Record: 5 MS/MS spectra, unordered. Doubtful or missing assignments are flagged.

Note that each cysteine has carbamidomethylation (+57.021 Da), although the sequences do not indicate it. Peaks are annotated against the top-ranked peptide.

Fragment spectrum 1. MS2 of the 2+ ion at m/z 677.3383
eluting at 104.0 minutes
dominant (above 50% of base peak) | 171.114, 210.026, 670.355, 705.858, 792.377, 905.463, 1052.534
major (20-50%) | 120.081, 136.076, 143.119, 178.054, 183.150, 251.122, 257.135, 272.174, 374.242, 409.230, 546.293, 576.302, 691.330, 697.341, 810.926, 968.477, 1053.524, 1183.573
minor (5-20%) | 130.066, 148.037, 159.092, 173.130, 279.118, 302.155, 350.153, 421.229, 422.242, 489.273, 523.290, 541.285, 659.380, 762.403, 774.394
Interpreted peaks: 374.242 y(3) +NIK; 489.273 y(4) +N[+0.9840]; 576.302 y(5) +S; 691.330 y(6) +D; 792.377 y(7) +T; 905.463 y(8) +L; 1052.534 y(9) +F; 1183.573 y(10) +M; 171.114 b(2) +VA; 302.155 b(3) +M; 143.119 a(2); 251.122 int. MF-CO; 279.118 int. MF; 350.153 int. AMF; 120.081 immonium F
Candidate: VAMFLTDSN[+0.9840]NIK (very likely)
Chemical formula: C59H96N14O20S; Order taken from the database: V1-A2, N10-K12

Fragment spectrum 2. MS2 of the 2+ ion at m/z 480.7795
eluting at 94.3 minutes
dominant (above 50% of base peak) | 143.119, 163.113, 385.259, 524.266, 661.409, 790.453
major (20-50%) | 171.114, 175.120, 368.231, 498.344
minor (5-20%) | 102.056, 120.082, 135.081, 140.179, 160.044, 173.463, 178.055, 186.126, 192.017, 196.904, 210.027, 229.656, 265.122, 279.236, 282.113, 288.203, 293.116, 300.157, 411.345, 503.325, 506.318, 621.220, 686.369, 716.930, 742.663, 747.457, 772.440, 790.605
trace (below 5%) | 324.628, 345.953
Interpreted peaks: 175.120 y(1) +R; 288.203 y(2) +L; 385.259 y(3) +P; 498.344 y(4) +I; 661.409 y(5) +Y; 790.453 y(6) +E; 171.114 b(2) +GL; 300.157 b(3) +E; 368.231 y(3)-NH3; 772.440 y(6)-H2O; 143.119 a(2); 265.122 int. EY-CO; 293.116 int. EY; 102.056 immonium E
Candidate: GLEYIPLR (near certain)
Chemical formula: C45H73N11O12; Order taken from the database: G1-L2

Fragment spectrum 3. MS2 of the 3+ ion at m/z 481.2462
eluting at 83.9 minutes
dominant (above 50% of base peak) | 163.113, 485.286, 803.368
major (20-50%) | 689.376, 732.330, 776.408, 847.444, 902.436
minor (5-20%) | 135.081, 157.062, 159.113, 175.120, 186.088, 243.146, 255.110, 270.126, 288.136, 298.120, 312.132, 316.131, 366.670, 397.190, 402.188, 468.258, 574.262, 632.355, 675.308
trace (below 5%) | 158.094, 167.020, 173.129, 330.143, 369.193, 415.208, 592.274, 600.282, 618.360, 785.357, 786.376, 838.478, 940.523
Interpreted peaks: 175.120 y(1) +R; 485.286 y(4) +PRG; 243.146 y(4)^2; 600.282 b(8); 158.094 y(1)-NH3
Candidate: GTGRGGGGGGGGGAPRGR selected as M+1 (long shot); alternatively VSPSPTTYRMFR (long shot)
Different peptides fit this precursor.

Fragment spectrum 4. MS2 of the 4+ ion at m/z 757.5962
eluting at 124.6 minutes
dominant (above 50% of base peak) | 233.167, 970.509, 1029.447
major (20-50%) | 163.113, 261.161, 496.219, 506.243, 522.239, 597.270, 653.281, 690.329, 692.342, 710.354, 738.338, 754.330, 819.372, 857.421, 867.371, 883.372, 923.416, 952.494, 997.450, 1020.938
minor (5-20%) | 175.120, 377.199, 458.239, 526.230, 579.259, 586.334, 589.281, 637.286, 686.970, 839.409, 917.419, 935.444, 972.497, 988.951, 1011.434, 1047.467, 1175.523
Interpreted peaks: 175.120 y(1) +R; 377.199 y(3) +AM; 506.243 y(4) +E; 653.281 y(5) +M[+15.9949]; 754.330 y(6) +T; 883.372 y(7) +E; 1011.434 y(8) +Q; 1029.447 y(17)^2; 261.161 b(2) +FL; 857.421 b(8); 970.509 b(9) +I; 935.444 b(17)^2; 589.281 y(5)-CH4SO; 690.329 y(6)-CH4SO; 819.372 y(7)-CH4SO; 997.450 y(17)-CH4SO^2; 1020.938 y(17)-NH3^2; 839.409 b(8)-H2O; 952.494 b(9)-H2O; 233.167 a(2); 522.239 int. KDMF; 526.230 int. PGQQD
Candidate: FLSN[+0.9840]GHVTIPGQQDKDMFQETM[+15.9949]EAMR (likely); alternatively FLSN[+0.9840]GHVTIPGQQDKDMFQETMEAM[+15.9949]R (long shot)
Too few site-determining ions to place the modification firmly.

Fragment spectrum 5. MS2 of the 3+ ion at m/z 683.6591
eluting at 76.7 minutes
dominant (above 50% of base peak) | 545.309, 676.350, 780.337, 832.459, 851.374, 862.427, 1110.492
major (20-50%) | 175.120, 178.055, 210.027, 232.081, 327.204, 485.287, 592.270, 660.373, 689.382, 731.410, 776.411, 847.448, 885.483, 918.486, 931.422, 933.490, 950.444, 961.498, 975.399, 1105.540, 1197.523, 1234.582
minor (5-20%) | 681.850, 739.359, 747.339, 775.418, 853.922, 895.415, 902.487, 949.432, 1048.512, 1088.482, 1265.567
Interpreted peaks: none
Candidate: unknown

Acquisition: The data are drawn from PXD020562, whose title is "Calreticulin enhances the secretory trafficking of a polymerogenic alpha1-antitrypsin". Sampled organism(s): Homo sapiens. Proteins were cut into peptides with trypsin. For these spectra the fragmentation method was HCD.